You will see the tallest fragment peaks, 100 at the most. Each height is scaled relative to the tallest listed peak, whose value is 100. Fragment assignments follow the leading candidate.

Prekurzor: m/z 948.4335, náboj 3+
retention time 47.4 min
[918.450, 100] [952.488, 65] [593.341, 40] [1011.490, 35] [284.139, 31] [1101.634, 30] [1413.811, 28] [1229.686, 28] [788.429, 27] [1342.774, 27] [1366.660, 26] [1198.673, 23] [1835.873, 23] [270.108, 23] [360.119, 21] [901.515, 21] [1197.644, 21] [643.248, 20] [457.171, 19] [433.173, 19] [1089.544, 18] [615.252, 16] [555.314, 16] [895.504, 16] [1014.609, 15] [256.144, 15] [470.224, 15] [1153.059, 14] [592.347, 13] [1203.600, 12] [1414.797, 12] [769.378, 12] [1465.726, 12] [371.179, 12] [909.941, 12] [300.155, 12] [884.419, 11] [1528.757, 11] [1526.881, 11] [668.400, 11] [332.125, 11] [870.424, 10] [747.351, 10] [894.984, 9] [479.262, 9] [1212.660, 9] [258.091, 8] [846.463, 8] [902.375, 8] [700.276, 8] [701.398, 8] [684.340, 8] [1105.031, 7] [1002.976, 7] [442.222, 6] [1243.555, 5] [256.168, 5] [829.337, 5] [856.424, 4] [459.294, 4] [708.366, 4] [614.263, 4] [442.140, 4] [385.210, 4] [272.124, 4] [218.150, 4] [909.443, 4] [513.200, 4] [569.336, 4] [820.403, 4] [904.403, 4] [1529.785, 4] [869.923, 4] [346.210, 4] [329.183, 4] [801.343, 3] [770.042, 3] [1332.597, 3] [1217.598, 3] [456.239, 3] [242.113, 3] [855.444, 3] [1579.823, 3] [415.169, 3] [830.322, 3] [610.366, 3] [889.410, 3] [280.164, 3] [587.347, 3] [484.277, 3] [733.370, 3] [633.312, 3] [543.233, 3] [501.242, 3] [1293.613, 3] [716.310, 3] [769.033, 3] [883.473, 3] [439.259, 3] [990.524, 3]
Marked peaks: y5 (593.341) | internal-PC[Carbamidomethyl]LVY (633.312) | y6 (708.366) | y12^2+ (733.370) | internal-PC[Carbamidomethyl]LVYN (747.351) | y7 (855.444) | y14^2+ (869.923) | y15-H2O^2+ (909.443) | y15-NH3^2+ (909.941) | y15^2+ (918.450) | y8 (952.488) | y16-NH3^2+ (1002.976) | y16^2+ (1011.490) | y9 (1089.544) | y18^2+ (1153.059) | y10 (1203.600) | y11 (1366.660) | y12 (1465.726) | y15 (1835.873)
Suggested sequence: [Acetyl]-M[Oxidation]EGYPWWPC[Carbamidomethyl]LVYNHPFDGTFIR
Estimated confidence: 0.99
Mods: acetylation on the N-terminus, oxidation on M1 and carbamidomethylation on C9
Molecular formula: C135H179N31O34S2
Precursor mass error: +4.0 ppm
Bonds covered: 12 of 21
Protein: DNA mismatch repair protein Msh6 (MSH6, P52701)
Protein positions: 100-121
Measured neutral mass: 2842.279 Da

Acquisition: The material is from Homo sapiens. Fragmentation technique: HCD.